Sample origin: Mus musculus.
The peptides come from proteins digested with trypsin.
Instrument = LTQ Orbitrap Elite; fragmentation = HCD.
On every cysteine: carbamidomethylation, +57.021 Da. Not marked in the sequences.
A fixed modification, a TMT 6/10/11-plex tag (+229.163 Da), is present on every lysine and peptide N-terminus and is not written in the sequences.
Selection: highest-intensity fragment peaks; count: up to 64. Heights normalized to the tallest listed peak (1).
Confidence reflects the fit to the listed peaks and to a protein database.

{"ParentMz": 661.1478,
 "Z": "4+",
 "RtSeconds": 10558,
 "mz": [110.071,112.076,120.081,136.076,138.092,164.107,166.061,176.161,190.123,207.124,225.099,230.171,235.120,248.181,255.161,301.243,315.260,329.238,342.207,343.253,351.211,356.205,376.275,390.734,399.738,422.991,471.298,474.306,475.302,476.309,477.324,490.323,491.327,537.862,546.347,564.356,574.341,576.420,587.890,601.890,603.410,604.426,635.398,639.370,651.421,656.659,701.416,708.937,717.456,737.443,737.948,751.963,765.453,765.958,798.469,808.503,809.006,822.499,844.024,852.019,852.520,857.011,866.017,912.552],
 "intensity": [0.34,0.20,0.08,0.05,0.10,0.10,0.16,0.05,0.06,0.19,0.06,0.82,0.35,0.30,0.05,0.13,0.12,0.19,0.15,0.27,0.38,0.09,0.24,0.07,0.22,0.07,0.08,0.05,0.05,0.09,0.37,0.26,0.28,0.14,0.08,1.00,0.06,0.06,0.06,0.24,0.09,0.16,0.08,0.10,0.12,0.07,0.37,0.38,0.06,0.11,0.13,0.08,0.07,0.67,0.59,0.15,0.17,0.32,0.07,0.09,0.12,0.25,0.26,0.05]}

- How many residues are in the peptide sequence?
  Number of residues: 20.

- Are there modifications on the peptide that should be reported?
  No, none.

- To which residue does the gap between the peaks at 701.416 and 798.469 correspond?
  The residue mass of proline (P) is 97.053, which matches the gap of 97.053.

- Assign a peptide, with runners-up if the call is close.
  {"VFGALKGAVDGGLSIPHSTK": "very strong"}

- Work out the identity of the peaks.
  y3 (564.356); whole tag (230.171); b12^2 (765.958); y5 (798.469); y4^2 (351.211); b10^2 (708.937); y2 (477.324); y4 (701.416); internal-PH (235.120); immonium H (110.071); b13^2 (822.499); b14^2 (866.017); b14-H2O^2 (857.011); b8^2 (601.890); y1 (376.275); y5^2 (399.738); b1 (329.238); internal-PH-CO (207.124); y4-H2O^2 (342.207); b6^2 (537.862); b11^2 iso1 (737.948); a1 (301.243); b9^2 (651.421); b11^2 (737.443); b2 (476.309); y3-H2O (546.347); immonium F (120.081); y5-H2O^2 (390.734); internal-HS (225.099); b5 (717.456)